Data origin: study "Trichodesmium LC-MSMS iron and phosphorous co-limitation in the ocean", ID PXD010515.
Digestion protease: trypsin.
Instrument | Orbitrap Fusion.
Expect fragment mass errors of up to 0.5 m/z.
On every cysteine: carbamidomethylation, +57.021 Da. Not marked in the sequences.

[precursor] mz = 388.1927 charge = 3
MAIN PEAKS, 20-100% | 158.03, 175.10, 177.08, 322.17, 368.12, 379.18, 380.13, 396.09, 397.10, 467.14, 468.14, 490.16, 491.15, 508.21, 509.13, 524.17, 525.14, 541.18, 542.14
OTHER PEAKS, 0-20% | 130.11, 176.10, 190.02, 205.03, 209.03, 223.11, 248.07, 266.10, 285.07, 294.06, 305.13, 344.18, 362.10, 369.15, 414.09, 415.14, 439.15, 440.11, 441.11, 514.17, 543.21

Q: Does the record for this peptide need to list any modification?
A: No.

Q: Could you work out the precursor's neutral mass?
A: Result 1161.556 Da; calc: (m/z − 1.00728) × 3.

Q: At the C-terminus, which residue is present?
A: R, that is, arginine.

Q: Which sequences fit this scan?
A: EFHAGIEGFR
Conf.: 99%

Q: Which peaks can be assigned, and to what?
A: y1+ +R at 175.10, y2+ +F at 322.17, y3+ +G at 379.18, y4+ +E at 508.21, b3+ +EFH at 414.09, y1-NH3+ at 158.03, y2-NH3+ at 305.13, b4-H2O+ at 467.14, a5+ at 514.17, b4-H2O+ 13C at 468.14

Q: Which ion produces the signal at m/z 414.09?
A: You are looking at b3+ at m/z 414.09, which corresponds to the first 3 residues (EFH), charge 1+.

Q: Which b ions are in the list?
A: b3.

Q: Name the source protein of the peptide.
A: FeMo cofactor biosynthesis protein NifB (Tery_4133, Q10X83), residues 345 to 354.

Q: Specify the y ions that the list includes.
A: y1, y2, y3 and y4.